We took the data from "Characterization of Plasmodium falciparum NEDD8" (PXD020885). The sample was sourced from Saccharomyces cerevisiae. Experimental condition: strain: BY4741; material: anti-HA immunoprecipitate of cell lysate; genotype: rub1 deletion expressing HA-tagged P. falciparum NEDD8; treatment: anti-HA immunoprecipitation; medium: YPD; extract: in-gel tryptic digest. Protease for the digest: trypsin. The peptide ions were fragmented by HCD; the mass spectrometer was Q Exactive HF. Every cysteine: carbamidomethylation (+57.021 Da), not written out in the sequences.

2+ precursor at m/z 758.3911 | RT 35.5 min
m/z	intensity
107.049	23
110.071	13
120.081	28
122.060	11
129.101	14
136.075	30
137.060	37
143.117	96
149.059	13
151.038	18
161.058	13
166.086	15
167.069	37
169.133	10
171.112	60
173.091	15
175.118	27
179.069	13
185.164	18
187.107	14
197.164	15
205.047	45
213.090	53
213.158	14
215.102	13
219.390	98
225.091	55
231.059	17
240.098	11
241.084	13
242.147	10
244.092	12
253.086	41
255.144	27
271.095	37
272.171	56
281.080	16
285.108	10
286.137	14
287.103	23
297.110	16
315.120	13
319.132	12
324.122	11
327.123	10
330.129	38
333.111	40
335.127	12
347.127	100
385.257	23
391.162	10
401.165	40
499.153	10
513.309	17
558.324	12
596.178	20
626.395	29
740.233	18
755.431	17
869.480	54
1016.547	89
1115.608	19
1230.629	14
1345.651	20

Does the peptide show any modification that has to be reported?
No.

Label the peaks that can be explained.
143.117 = a(2)+; 1016.547 = y(8)+; 171.112 = b(2)+; 272.171 = y(2)+; 869.480 = y(7)+; 401.165 = b(4)+; 330.129 = internal VDD; 626.395 = y(5)+; 120.081 = immonium F; 255.144 = y(2)-NH3+; 175.118 = y(1)+; 385.257 = y(3)+; 1345.651 = y(11)+; 1115.608 = y(9)+; 755.431 = y(6)+; 513.309 = y(4)+; 1230.629 = y(10)+; 286.137 = b(3)+; 558.324 = y(9)++; 391.162 = internal FNE

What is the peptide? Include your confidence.
1) AVDDVFNELQLPR: 99%

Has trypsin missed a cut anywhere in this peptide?
The peptide contains none.

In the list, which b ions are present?
b2, b3 and b4.

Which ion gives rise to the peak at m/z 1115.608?
The annotation at m/z 1115.608 is y(9)+, which stands for the last 9 residues (VFNELQLPR), charge 1+.

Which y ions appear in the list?
y1, y2, y3, y4, y5, y6, y7, y8, y9, y10 and y11.